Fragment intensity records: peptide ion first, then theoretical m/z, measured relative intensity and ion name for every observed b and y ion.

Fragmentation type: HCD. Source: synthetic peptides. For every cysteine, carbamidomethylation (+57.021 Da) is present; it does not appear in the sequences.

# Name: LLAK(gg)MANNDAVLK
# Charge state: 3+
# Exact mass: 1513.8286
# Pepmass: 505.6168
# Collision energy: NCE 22
mz         norm. int. Annotation
147.113    3          y1
227.175    22         b2
260.197    4          y2
298.213    2          b3
359.265    1          y3
371.718    2          b6^2
387.211    2          y7^2
422.730    1          y8^2
428.739    1          b7^2
430.302    3          y4
488.250    2          y9^2
540.350    1          b4
545.329    4          y5
609.319    11         y10^2
644.838    100        y11^2
659.372    7          y6
671.391    2          b5
701.380    26         y12^2
742.428    2          b6
773.415    9          y7
844.452    6          y8
975.493    8          y9

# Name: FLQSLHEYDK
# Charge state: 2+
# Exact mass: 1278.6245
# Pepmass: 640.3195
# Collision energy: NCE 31
mz         norm. int. Annotation
147.113    23         y1
261.160    39         b2
262.140    17         y2
346.156    2          y5^2
389.218    12         b3
425.203    21         y3
446.214    3          y7^2
476.250    5          b4
510.243    24         y8^2
554.246    28         y4
566.785    38         y9^2
589.334    2          b5
691.305    53         y5
726.393    7          b6
804.389    24         y6
855.436    11         b7
891.421    100        y7
1018.499   4          b8
1019.479   72         y8
1132.563   12         y9
1133.526   14         b9

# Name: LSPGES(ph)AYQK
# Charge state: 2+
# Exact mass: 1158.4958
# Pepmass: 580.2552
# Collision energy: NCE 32
mz         norm. int. Annotation
147.113    20         y1
201.123    19         b2
275.171    5          y2
438.235    7          y3
480.197    100        y8^2
509.272    7          y4
523.713    8          y9^2
676.270    3          y5
959.387    19         y8

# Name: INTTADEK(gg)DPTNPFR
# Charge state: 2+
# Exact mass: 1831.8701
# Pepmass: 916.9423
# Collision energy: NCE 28
mz         norm. int. Annotation
175.119    12         y1
228.134    17         b2
329.182    8          b3
419.240    47         y3
533.283    16         y4
731.383    100        y6
752.855    9          y12^2
803.379    17         y13^2
846.410    30         y7
860.400    25         y14^2
987.474    10         b8
1088.548   20         y8
1102.501   13         b9
1217.591   21         y9
1332.618   32         y10
1403.655   31         y11
1414.645   8          b12
1504.703   9          y12

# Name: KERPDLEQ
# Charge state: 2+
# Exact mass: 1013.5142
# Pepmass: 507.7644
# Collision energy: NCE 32
mz         norm. int. Annotation
147.076    75         y1
276.119    9          y2
313.666    22         b5^2
370.208    12         b6^2
414.246    12         b3
434.730    40         b7^2
626.326    46         b5
739.410    42         b6
757.384    15         y6
868.452    100        b7
886.427    23         y7